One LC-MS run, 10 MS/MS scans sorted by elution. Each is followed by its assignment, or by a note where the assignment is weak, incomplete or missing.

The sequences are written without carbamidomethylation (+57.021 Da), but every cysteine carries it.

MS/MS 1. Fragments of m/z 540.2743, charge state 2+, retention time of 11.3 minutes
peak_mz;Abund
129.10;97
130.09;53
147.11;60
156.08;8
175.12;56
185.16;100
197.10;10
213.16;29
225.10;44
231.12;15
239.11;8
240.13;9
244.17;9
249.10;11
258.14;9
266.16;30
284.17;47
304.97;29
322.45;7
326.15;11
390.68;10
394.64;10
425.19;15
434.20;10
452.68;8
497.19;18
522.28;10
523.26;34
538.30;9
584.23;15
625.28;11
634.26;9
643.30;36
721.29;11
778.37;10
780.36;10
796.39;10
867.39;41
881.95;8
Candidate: VLSHTEEHK [0.99]
Intensity explained: 69%; Cleavages seen: 6 of 8; Order not shown by the fragments: V1-L2
Marked peaks:
- 147.11: y1
- 284.17: y2
- 643.30: y5
- 780.36: y6
- 390.68: y6^2
- 867.39: y7
- 434.20: y7^2
- 213.16: b2
- 538.30: b5
- 796.39: b7
- 129.10: y1-18
- 130.09: y1-17
- 266.16: y2-18
- 425.19: y7-18^2
- 778.37: b7-18
- 185.16: a2
- 197.10: internal SH-28
- 225.10: internal SH
- 239.11: internal HT
- 326.15: internal SHT

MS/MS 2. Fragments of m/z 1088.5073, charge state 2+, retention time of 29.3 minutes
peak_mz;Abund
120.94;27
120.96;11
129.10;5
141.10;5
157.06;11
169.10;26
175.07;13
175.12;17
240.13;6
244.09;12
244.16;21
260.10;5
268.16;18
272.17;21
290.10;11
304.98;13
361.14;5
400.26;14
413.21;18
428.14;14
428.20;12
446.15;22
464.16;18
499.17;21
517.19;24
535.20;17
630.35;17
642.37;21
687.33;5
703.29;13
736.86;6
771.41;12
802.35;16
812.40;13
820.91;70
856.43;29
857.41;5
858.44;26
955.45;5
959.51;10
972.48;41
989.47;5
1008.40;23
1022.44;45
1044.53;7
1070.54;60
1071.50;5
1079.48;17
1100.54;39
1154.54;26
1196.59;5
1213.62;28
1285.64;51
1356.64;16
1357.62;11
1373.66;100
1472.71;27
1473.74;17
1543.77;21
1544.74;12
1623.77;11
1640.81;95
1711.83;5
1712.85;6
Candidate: unknown

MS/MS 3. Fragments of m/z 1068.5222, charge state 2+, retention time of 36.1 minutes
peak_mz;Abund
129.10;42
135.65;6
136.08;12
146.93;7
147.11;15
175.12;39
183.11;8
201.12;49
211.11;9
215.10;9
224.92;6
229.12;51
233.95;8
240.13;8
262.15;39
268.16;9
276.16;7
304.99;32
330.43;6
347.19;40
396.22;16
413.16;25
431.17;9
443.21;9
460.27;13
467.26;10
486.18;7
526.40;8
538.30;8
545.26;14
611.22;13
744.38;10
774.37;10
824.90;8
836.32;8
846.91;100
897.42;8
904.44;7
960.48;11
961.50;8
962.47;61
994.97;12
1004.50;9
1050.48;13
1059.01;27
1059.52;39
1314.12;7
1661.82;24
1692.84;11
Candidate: unidentified

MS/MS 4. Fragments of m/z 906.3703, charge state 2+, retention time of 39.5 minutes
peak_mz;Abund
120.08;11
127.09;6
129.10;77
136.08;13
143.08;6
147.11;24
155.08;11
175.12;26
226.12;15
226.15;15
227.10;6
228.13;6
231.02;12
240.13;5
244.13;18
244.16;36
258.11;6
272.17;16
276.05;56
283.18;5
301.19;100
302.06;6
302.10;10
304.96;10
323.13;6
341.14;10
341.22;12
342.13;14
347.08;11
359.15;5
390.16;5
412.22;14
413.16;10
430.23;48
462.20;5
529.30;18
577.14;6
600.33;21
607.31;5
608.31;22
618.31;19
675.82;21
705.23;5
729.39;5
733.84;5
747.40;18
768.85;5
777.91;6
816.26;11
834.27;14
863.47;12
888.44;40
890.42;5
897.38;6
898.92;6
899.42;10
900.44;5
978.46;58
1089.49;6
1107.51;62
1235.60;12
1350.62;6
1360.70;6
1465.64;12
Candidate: no peptide assigned

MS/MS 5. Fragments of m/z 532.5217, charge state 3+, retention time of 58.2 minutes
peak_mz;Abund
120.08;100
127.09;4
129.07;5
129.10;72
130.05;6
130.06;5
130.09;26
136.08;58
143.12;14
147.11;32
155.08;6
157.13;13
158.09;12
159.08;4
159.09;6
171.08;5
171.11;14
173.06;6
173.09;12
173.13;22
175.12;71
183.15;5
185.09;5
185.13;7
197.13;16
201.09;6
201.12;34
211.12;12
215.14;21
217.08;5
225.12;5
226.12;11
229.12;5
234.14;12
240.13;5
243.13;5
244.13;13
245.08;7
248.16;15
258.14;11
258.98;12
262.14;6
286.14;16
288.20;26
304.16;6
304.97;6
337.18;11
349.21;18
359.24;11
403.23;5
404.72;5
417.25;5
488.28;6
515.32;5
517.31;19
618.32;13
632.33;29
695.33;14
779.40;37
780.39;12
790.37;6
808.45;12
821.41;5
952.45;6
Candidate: no reliable match

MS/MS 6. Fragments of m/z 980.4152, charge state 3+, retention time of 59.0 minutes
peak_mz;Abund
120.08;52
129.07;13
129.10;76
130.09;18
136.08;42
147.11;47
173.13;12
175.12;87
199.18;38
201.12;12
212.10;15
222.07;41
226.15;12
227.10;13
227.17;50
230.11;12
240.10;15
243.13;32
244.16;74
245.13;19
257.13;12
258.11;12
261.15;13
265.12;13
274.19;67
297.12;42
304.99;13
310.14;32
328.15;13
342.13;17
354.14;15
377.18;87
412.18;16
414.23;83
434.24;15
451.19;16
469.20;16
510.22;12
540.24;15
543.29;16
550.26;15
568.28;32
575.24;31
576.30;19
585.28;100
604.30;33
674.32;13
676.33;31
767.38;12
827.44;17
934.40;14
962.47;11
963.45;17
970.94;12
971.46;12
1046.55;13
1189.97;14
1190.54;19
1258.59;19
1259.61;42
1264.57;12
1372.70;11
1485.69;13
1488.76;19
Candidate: no peptide assigned

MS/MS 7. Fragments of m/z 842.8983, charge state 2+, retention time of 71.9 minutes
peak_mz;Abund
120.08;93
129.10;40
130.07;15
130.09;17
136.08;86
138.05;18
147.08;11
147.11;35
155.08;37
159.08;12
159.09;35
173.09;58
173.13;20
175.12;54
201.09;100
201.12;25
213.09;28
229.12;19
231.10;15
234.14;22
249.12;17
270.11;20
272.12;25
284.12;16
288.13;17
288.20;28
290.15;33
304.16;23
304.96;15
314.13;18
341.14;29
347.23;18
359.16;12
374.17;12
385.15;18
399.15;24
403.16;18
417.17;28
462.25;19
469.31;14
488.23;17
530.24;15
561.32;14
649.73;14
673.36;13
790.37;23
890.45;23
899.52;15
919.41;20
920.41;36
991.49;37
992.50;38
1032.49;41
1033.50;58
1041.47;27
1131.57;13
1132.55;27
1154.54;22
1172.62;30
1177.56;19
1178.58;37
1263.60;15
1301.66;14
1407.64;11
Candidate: none found

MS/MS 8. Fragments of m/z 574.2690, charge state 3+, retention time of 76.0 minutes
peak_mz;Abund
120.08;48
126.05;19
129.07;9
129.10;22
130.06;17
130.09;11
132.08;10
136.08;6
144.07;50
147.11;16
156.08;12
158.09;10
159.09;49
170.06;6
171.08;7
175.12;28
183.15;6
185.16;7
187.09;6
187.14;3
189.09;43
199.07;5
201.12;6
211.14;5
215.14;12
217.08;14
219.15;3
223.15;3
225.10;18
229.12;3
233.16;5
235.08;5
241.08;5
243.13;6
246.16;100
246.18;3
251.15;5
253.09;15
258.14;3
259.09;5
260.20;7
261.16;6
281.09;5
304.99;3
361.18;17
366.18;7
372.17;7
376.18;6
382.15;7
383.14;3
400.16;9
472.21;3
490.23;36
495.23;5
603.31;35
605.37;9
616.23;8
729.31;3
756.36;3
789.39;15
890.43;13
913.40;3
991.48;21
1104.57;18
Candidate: no peptide assigned

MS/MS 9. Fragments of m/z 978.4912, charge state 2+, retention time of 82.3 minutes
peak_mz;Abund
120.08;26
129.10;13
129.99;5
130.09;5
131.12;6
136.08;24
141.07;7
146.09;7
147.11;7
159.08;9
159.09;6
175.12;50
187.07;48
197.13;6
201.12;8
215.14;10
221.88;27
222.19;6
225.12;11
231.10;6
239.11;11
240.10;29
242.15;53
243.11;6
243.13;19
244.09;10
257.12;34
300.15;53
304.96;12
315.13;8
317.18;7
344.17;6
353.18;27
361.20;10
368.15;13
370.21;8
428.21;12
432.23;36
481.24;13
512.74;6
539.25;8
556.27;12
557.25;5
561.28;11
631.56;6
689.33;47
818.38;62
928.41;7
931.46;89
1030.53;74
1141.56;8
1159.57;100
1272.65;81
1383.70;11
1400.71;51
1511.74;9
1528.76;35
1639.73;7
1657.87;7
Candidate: GELQQQLEVLEQEAWR [0.99]
Intensity explained: 74%; Cleavages seen: 14 of 15; Order not shown by the fragments: G1-E2
Marked peaks:
- 175.12: y1
- 361.20: y2
- 432.23: y3
- 561.28: y4
- 689.33: y5
- 818.38: y6
- 931.46: y7
- 1030.53: y8
- 1159.57: y9
- 1272.65: y10
- 1400.71: y11
- 1528.76: y12
- 187.07: b2
- 300.15: b3
- 428.21: b4
- 556.27: b5
- 344.17: y2-17
- 1141.56: y9-18
- 1383.70: y11-17
- 1511.74: y12-17
- 159.08: a2
- 215.14: internal EL-28
- 225.12: internal EL-18
- 242.15: internal LQ
- 243.13: internal EL
- 257.12: internal QQ
- 370.21: internal LQQ
- 159.09: immonium W

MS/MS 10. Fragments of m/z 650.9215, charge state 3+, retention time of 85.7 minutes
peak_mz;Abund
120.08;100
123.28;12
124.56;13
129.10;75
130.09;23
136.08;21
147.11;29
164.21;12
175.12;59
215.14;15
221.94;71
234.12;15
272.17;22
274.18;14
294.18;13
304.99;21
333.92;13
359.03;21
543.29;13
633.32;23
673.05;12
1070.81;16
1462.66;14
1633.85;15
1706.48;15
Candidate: unknown

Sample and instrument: The sample analysed here came from Mus musculus. The digestion used trypsin. Spectra were recorded on Q Exactive HF using HCD fragmentation.